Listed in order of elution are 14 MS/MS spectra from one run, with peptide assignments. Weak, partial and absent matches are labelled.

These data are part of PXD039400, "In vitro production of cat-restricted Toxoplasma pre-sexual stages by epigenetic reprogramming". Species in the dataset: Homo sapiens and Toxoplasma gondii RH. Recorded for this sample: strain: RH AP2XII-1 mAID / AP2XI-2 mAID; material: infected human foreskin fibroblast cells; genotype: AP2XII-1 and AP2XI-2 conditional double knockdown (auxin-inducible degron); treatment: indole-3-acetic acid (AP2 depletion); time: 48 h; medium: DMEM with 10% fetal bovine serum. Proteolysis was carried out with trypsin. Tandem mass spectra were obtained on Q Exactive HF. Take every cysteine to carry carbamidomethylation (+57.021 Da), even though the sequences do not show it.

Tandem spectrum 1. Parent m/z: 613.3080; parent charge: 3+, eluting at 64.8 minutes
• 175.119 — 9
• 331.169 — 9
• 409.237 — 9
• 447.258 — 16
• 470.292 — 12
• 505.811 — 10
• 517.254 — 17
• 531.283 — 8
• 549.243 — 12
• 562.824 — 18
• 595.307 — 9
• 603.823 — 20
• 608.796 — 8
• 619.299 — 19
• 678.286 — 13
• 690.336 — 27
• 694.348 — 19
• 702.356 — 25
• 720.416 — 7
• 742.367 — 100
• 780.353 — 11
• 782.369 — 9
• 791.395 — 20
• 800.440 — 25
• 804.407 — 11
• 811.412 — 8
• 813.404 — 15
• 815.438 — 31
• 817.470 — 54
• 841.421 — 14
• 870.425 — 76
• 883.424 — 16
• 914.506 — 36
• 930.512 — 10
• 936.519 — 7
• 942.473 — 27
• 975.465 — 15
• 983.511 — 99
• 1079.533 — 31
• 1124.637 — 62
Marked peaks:
- 1124.637: y10
- 914.506: y8
- 815.438: y7
- 702.356: y6
- 562.824: y10^2+
- 175.119: y1
Shortlist: {"EQMNPNPIVLHTTTSR": 0.80}

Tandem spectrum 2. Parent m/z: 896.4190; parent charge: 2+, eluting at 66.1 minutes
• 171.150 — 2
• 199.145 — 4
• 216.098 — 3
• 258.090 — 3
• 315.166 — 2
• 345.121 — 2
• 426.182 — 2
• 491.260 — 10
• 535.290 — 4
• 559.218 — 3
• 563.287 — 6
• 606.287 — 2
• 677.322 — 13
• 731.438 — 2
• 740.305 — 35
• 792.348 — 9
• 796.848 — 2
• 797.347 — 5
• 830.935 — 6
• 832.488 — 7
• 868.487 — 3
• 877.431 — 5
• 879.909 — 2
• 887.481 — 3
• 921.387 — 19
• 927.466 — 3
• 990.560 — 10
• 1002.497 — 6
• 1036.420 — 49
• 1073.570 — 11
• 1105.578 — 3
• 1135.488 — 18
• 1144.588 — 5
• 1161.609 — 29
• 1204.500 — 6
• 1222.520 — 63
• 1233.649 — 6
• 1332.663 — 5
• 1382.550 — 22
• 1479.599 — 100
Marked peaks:
- 1479.599: y14
- 1222.520: y12
- 1036.420: y10
- 740.305: y14^2+
- 1382.550: y13
- 921.387: y9
- 1135.488: y11
- 677.322: y7
- 491.260: y5
- 792.348: y8
- 1204.500: y12-18
- 797.347: y15^2+ 13C
- 199.145: b2
- 559.218: internal PCSVD
- 258.090: internal PC
- 606.287: y6
- 796.848: y15^2+
- 345.121: internal PCS
- 171.150: a2
Shortlist: {"VVLPCSVDEDADSAASR via the M+1 peak": 0.99}
Explained intensity: 75%

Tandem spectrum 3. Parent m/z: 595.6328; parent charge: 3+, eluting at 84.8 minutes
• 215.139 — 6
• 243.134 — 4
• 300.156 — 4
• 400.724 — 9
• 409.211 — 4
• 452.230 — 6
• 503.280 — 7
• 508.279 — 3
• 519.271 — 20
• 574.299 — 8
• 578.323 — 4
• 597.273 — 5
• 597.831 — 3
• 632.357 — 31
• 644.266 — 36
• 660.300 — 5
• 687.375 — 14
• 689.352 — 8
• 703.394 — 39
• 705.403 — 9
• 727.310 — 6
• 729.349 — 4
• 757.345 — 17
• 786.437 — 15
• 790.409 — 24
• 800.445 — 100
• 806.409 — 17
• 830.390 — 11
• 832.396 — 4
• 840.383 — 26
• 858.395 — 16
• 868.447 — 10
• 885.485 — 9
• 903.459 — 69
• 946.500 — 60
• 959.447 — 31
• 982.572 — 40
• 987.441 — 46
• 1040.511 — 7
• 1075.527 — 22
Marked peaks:
- 903.459: y9
- 1075.527: b10
- 806.409: y8
- 1040.511: y10
- 452.230: y9^2+
Shortlist: {"CNLGTVVHPPFSSGSPK via the M+1 peak": 0.50}

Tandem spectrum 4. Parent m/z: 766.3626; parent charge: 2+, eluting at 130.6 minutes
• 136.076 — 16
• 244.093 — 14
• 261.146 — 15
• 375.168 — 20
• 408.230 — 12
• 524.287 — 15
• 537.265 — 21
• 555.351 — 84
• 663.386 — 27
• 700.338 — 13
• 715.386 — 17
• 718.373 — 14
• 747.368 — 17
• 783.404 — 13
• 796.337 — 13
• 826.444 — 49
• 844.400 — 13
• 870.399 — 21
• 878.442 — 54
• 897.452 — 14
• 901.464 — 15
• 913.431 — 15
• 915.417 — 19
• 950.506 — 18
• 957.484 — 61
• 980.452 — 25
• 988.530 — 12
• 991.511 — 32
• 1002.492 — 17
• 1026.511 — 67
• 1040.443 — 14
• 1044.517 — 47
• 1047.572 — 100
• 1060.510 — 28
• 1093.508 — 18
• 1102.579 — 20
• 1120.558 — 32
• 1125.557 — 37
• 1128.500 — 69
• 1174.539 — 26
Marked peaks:
- 555.351: y5
- 878.442: y7
- 1120.558: y9
- 991.511: y8
- 1102.579: y9-18
- 715.386: y6
- 136.076: Y immonium
Shortlist: {"DMYEIYCPPTLK via the M+2 peak": 0.85}
Explained intensity: 22%
Protein's organism: Toxoplasma gondii

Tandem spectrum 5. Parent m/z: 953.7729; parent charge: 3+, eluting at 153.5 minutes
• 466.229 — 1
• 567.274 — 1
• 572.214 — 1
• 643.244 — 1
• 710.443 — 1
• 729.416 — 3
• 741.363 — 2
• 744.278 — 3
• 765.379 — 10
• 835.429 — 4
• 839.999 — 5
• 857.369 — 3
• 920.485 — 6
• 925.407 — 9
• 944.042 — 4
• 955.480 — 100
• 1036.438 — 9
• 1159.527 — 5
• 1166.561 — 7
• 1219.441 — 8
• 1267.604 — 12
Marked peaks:
- 1267.604: y11
- 765.379: y7
- 925.407: y8
- 1036.438: y9-17
- 1166.561: y10
- 744.278: b8-18
- 857.369: b9-18
- 643.244: b7-18
- 466.229: y4
- 567.274: y5
Shortlist: {"DGQSDSATLSESINSVTIQCPTTGDFK via the M+1 peak": 0.50, "DGQSDSATLSESIN(deam)SVTIQCPTTGDFK": 0.10}
Either deamidation, or the instrument picked a heavier isotope.

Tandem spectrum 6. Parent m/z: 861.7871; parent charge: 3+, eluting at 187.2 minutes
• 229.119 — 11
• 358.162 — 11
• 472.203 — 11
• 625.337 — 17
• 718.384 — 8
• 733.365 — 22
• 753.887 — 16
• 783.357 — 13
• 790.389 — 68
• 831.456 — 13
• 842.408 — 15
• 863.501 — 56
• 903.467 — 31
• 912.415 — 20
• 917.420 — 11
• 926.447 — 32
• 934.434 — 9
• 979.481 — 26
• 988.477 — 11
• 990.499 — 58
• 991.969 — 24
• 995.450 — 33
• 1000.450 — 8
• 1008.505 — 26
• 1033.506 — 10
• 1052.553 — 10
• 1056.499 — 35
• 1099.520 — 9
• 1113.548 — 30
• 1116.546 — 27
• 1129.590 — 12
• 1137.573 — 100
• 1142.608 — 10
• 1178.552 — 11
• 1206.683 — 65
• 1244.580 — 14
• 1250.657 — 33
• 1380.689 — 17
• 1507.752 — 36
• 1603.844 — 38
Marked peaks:
- 1206.683: y11
- 1603.844: y14
- 1008.505: y18^2+
Shortlist: {"LGAGGPLGMSHPYHPGSNLLHLLDK via the M+2 peak": 0.60}

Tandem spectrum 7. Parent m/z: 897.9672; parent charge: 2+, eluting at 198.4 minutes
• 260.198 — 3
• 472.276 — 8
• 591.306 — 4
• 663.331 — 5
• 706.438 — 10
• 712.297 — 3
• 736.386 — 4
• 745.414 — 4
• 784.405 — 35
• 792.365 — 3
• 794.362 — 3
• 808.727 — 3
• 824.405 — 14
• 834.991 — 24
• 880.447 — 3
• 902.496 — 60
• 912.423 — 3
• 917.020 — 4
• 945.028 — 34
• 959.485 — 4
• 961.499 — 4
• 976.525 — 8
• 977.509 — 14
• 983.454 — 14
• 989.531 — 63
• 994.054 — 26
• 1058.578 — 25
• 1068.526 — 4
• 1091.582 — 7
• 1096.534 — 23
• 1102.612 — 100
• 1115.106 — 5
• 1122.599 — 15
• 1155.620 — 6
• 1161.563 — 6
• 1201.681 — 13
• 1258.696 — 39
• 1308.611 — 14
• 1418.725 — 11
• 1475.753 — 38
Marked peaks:
- 1102.612: y10
- 989.531: y9
- 902.496: y8
- 1258.696: y12
- 1475.753: y14
- 1201.681: y11
- 1418.725: y13
- 591.306: y5
Shortlist: {"FGIGCGVLSPTLSIESR via the M+2 peak": 0.99}
Explained intensity: 49%

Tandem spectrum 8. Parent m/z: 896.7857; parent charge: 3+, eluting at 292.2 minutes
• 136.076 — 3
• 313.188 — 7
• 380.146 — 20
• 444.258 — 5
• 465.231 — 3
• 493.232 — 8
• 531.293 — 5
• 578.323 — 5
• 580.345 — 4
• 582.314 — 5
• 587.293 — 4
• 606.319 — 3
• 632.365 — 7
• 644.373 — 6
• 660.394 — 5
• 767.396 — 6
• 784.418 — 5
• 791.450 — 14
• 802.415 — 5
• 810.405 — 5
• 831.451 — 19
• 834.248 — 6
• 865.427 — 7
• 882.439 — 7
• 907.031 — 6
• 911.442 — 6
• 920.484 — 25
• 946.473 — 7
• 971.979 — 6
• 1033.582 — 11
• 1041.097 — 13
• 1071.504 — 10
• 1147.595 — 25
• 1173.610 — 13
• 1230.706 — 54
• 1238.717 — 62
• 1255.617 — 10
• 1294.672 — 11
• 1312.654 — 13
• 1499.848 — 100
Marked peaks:
- 920.484: y8
- 1147.595: y10
- 791.450: y7
- 1033.582: y9
- 1294.672: y11
- 313.188: internal GALA
- 644.373: y6
- 660.394: b7
- 531.293: y5
- 444.258: y4
Shortlist: {"HPGALAIM(ox)DDAGNLFNLEFLSPATR via the M+2 peak": 0.85}
Explained intensity: 21%
Protein's organism: Toxoplasma gondii

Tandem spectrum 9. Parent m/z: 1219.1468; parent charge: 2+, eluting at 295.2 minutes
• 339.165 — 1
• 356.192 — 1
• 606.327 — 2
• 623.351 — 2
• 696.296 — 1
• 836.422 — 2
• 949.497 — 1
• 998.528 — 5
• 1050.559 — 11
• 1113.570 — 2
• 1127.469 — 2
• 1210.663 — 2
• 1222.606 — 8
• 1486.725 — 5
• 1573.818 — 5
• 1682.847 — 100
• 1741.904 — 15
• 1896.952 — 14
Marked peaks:
- 1682.847: y14
- 1896.952: y16
- 1050.559: y8
- 1222.606: y10
- 1486.725: y12
- 836.422: y6
- 623.351: b6-18
- 339.165: b3-17
- 356.192: b3
- 949.497: y7
Shortlist: {"QLNLATLPVTYGDTLYEQLQR via the M+1 peak": 0.90}
Explained intensity: 81%
Protein's organism: Toxoplasma gondii

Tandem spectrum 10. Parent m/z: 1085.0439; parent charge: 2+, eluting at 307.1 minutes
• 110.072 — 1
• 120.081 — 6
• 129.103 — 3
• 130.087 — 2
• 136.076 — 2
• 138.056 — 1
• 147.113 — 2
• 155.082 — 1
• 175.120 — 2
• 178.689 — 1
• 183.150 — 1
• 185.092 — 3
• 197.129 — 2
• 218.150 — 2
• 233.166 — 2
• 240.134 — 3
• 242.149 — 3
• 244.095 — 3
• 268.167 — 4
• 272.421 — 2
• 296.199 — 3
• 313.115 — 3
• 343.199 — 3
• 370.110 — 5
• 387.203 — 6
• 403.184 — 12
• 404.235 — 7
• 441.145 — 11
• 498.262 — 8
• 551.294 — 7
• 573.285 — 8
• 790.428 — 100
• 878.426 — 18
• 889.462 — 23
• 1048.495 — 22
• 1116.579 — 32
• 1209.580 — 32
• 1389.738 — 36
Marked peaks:
- 790.428: y7
- 403.184: b4
- 573.285: internal PAAFW
- 498.262: b5-18
- 404.235: y3
- 551.294: y4
- 387.203: y3-17
- 120.081: F immonium
- 268.167: internal VPA
- 240.134: internal PAA
- 129.103: y1-18
- 185.092: b2-18
- 147.113: y1
- 197.129: internal VP
- 218.150: y2
- 130.087: y1-17
Shortlist: {"TTAEILFN(deam)EMQVPAAFWAK via the M+1 peak": 0.65, "TTAEILFNEMQ(deam)VPAAFWAK via the M+1 peak": 0.20}
Protein's organism: Toxoplasma gondii

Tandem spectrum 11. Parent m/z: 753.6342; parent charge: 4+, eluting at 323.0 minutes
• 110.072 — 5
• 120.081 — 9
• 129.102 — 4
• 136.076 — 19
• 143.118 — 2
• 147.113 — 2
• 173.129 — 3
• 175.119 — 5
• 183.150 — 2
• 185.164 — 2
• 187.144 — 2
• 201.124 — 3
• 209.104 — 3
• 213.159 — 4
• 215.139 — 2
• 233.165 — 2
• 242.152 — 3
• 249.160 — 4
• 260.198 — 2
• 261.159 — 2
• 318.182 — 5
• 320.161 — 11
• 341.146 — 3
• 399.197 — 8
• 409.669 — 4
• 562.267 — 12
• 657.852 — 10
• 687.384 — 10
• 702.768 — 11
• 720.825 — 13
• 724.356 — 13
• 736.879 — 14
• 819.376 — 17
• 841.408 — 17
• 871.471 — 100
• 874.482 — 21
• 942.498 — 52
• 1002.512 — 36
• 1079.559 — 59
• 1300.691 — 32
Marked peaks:
- 871.471: y7
- 1079.559: y9
- 942.498: y8
- 136.076: Y immonium
- 562.267: y4
- 320.161: b3
- 120.081: F immonium
- 399.197: y3
- 110.072: H immonium
- 213.159: internal LV
- 129.102: a2
- 209.104: internal HA
- 261.159: internal FI
- 147.113: y1
- 233.165: internal FI-28
- 185.164: internal LV-28
Shortlist: {"VGYIGPDFFTHSVSYFIHAPLVYHDK via the M+2 peak": 0.90}
Explained intensity: 56%
Protein's organism: Toxoplasma gondii

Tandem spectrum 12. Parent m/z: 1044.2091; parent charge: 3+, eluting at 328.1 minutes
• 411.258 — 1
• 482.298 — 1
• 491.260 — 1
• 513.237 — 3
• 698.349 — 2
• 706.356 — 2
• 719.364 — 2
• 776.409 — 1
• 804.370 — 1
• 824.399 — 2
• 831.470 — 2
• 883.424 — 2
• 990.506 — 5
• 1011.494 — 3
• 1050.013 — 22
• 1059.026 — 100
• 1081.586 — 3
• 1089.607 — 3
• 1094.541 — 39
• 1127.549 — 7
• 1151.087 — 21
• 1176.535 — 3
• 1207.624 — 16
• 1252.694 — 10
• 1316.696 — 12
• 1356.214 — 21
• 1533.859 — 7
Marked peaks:
- 1059.026: y21^2+
- 1094.541: y22^2+
- 1050.013: y21-18^2+
- 1356.214: y27^2+
- 1151.087: y23^2+
- 1207.624: y24^2+
- 990.506: y9
- 824.399: y16^2+
- 698.349: b7-18
- 719.364: y7
- 491.260: y5
- 411.258: internal PSLL
Shortlist: {"AAFEPSLLLAPPFGAGLFPGADDRVEATGSR via the M+1 peak": 0.90}
Explained intensity: 79%

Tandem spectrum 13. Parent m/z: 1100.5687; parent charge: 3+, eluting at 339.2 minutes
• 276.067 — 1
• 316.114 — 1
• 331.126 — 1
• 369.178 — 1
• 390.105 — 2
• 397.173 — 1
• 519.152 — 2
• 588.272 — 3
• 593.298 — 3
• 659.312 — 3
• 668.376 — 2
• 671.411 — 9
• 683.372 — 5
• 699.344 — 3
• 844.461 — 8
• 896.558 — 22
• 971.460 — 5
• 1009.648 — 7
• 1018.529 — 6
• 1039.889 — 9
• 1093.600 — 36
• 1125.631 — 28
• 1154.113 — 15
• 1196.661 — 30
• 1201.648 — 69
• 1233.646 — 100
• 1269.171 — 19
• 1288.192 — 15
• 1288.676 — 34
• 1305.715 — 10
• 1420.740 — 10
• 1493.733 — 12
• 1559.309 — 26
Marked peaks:
- 1233.646: y23^2+
- 1201.648: y23-64^2+
- 1196.661: y12
- 1125.631: y11
- 1269.171: y24^2+
- 844.461: y8
- 397.173: b4-18
- 316.114: b3
Shortlist: {"EEGVLTMAPPVEFIFGM(ox)HVAPALPTGELATR via the M+3 peak": 0.55}

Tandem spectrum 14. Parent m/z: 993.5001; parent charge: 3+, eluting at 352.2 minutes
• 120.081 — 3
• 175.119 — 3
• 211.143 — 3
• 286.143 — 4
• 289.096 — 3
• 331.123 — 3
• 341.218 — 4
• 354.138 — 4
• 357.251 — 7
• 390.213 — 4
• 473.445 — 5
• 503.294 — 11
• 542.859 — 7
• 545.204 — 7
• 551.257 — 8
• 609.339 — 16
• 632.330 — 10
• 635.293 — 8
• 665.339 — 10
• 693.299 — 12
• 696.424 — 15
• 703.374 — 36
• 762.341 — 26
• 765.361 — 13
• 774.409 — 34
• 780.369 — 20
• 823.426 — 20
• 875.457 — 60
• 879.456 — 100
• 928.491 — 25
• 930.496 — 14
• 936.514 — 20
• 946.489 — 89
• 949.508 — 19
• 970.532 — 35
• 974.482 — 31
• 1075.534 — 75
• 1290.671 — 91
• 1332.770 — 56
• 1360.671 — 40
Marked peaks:
- 946.489: y9
- 1075.534: y10
- 875.457: y8
- 1360.671: y13
- 703.374: y6
- 774.409: y7
- 928.491: y9-18
- 503.294: y4
- 632.330: y5
- 341.218: b3
- 390.213: y3
- 331.123: internal SEN
- 120.081: F immonium
- 175.119: y1
Shortlist: {"LLNFWNLNSLSENAGDLEATAAELSQR via the M+2 peak": 0.80}